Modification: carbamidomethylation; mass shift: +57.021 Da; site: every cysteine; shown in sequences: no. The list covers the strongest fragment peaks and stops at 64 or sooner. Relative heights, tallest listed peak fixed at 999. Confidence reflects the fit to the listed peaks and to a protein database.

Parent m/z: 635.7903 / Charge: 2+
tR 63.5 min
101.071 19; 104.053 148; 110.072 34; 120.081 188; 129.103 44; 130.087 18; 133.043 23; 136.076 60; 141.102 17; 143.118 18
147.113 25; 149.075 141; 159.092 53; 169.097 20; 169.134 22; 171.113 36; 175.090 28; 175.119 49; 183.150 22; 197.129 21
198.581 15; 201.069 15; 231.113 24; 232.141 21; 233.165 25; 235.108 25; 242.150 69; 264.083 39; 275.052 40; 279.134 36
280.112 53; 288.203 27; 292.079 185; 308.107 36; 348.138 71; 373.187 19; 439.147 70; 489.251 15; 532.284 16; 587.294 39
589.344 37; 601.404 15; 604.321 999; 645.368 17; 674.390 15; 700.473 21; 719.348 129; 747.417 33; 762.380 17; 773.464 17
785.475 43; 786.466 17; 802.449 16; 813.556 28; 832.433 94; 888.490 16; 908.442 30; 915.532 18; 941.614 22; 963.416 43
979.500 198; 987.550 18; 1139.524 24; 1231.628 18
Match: MCFIDPFQGR
Confidence: 0.99
Other possibilities: none
Modified residues: only the fixed ones
Mass error: +2.0 ppm
Bond coverage: 7 of 9
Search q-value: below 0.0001
Ion assignments: 175.119 is y1, 232.141 is y2, 604.321 is y5, 719.348 is y6, 832.433 is y7, 979.500 is y8, 1139.524 is y9, 292.079 is b2, 439.147 is b3, 587.294 is y5-NH3, 264.083 is a2, 280.112 is internal CF-CO, 308.107 is internal CF, 373.187 is internal PFQ, 101.071 is Q immonium, 104.053 is M immonium, 120.081 is F immonium, 133.043 is C(cam) immonium

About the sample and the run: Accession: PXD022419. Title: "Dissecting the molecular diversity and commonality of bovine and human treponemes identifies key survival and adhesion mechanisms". Comparative genomics of bovine digital dermatitis treponemes, human treponemes and a bovine gastrointestinal treponeme, supported by shotgun proteomics of the sequenced strains grown in routine culture. Proteomes were used to confirm expression of genes unique to bovine strains, such as the phosphate utilisation cluster and the mannuronic acid sugar pathway. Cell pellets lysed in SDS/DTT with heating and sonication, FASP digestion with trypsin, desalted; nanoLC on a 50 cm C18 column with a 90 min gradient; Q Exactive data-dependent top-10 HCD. Experimental condition: organism: Treponema phagedenis; material: cell pellet. Proteins were proteolysed with trypsin. The spectra were recorded on Q Exactive.